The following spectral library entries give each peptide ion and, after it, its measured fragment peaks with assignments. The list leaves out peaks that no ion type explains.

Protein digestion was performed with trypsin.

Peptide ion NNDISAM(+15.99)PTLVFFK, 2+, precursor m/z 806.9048
120.079	13	imm F
147.113	15	y1
212.066	24	b2-NH3
229.094	71	b2
276.171	2	y2-H2O
294.180	21	y2
298.138	3	int(DIS-H2O)
312.194	8	int(PTL)
316.150	2	int(DIS)
327.094	28	b3-NH3
344.120	100	b3
419.198	3	int(ISAM(+15.99))
429.209	7	a4
441.250	33	y3
457.201	8	b4
540.319	25	y4
851.503	92	y7
934.541	16	y8-CH4SO
998.535	19	y8
1005.579	16	y9-CH4SO
1069.574	19	y9
1092.606	65	y10-CH4SO
1156.608	59	y10
1205.698	13	y11-CH4SO
1269.695	14	y11
Assignment confidence: 99%

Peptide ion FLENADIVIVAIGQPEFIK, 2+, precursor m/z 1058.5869
120.081	31	imm F
129.101	17	y1-H2O
186.088	8	int(NA)
233.165	35	a2
261.157	27	b2
301.114	7	int(NAD)
357.176	6	int(LEN)
390.201	12	b3
407.265	9	y3
430.154	12	int(ENAD)
504.250	8	b4
558.259	8	b5-NH3
575.285	15	b5
633.361	100	y5
673.276	18	b6-NH3
690.306	32	b6
744.393	18	y6-NH3
761.414	7	y6
786.368	16	b7-NH3
803.393	17	b7
818.442	65	y7
885.442	14	b8-NH3
902.458	18	b8
931.531	36	y8
1002.562	69	y9
1015.535	9	b9
1101.631	65	y10
1214.717	76	y11
1313.783	69	y12
1426.872	15	y13
Assignment confidence: 99%

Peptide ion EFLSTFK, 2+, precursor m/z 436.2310
102.056	15	a1
120.080	100	imm F
147.111	37	y1
249.124	24	a2
294.181	34	y2
372.189	31	b3-H2O
390.199	48	b3
395.228	18	y3
482.261	67	y4
595.346	37	y5
Assignment confidence: 98%

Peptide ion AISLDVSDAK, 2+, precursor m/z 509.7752
129.101	36	y1-H2O
147.113	11	y1
157.132	100	a2
185.128	26	b2
201.123	10	y2-NH3
215.103	3	int(DV)
218.150	16	y2
302.134	2	int(DVS)
316.151	15	y3-NH3
333.176	7	y3
402.196	2	y4-H2O
415.220	5	int(SLDV)
420.210	17	y4
519.279	17	y5
634.304	32	y6
747.388	14	y7
816.414	6	y8-H2O
834.421	88	y8
Assignment confidence: 99%

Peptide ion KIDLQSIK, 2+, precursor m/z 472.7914
129.101	100	y1-H2O
147.112	28	y1
260.197	5	y2
347.230	8	y3
444.208	5	int(DLQS)
588.373	12	y5
685.386	7	b6
703.399	44	y6
798.466	4	b7
816.483	34	y7
Assignment confidence: 99%